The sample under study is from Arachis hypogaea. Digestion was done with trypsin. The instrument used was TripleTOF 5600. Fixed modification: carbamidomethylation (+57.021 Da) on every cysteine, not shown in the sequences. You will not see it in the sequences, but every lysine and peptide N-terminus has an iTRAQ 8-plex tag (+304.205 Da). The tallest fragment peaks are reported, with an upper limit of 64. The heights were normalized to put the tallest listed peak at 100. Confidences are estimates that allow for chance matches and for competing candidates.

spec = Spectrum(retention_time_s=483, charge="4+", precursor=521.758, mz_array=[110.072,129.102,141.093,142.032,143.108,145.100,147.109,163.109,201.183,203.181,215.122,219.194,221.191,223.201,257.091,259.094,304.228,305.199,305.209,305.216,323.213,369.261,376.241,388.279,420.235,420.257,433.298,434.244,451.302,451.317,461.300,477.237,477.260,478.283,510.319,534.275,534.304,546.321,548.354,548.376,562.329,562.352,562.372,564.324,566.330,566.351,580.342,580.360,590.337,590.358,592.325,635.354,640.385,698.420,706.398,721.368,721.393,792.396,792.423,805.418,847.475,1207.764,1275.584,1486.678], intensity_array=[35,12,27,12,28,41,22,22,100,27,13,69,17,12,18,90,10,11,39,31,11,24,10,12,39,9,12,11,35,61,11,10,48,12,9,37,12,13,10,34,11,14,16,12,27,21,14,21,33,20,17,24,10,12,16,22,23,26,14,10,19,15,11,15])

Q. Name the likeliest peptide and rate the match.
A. DGLMATHDEETEK (0.99)

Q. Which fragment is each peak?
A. 110.072 is H immonium | 305.209 is cleaved tag | 420.235 is b1 | 451.317 is y1 | 477.260 is b2 | 562.352 is a3 | 580.360 is y2 | 590.337 is b3 | 721.393 is b4 | 792.423 is b5 | 1486.678 is b11-H2O

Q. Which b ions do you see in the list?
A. b1, b2, b3, b4 and b5.

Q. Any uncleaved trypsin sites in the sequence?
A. No, none.

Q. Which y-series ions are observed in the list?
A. y1 and y2.